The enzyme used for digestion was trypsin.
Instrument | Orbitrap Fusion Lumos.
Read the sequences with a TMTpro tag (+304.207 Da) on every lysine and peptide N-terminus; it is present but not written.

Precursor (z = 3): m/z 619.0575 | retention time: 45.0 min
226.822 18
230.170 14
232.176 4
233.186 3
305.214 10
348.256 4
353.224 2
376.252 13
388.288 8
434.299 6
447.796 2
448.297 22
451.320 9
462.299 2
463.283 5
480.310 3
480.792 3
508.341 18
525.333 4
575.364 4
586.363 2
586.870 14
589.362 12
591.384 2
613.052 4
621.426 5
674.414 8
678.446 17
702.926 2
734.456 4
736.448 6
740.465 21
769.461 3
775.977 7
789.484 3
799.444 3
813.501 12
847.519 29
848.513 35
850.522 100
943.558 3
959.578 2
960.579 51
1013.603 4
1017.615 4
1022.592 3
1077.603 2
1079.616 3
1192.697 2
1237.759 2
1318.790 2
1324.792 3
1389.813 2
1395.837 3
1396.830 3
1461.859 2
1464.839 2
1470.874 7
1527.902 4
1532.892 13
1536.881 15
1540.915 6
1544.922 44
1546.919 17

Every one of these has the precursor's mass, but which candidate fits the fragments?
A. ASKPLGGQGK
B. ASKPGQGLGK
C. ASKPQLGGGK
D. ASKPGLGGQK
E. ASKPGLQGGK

Answer: B

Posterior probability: 0.99
Annotated peaks:
* 305.214 = cleaved tag
* 348.256 = a1
* 376.252 = b1
* 448.297 = b3++
* 451.320 = y1
* 463.283 = b2
* 480.792 = y7++
* 508.341 = y2
* 525.333 = b5++
* 589.362 = b6++
* 613.052 = parent-H2O+++
* 621.426 = y3
* 674.414 = b8++
* 678.446 = y4
* 702.926 = b9++
* 740.465 = y9++
* 789.484 = y5-NH3
* 943.558 = y7-NH3
* 960.579 = y7